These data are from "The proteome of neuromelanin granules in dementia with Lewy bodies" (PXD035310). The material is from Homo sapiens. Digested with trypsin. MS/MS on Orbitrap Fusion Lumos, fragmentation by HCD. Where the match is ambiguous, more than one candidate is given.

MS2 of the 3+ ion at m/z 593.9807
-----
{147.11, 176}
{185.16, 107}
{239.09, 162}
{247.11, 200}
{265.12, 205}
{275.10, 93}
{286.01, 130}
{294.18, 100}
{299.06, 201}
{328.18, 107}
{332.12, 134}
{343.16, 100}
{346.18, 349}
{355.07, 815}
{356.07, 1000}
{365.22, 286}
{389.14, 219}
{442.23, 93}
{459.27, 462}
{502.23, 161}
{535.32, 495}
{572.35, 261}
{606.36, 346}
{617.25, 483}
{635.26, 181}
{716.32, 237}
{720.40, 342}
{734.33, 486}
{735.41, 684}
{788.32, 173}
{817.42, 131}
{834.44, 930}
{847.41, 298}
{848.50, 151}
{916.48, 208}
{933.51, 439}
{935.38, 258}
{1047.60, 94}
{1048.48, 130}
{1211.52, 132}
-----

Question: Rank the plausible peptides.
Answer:
- EYGGLDVLVNNAGIAFK, 0.99

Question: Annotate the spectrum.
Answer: {"y1": 147.11, "a2": 265.12, "b2-H2O": 275.10, "y2": 294.18, "internal LDV": 328.18, "b3-H2O": 332.12, "internal GGLD": 343.16, "y3": 365.22, "b4-H2O": 389.14, "b5-H2O": 502.23, "y5": 535.32, "y6": 606.36, "b6-H2O": 617.25, "b6": 635.26, "b7-H2O": 716.32, "y7": 720.40, "b7": 734.33, "y15-H2O++": 735.41, "y8-NH3": 817.42, "y8": 834.44, "b8": 847.41, "y9-NH3": 916.48, "y9": 933.51}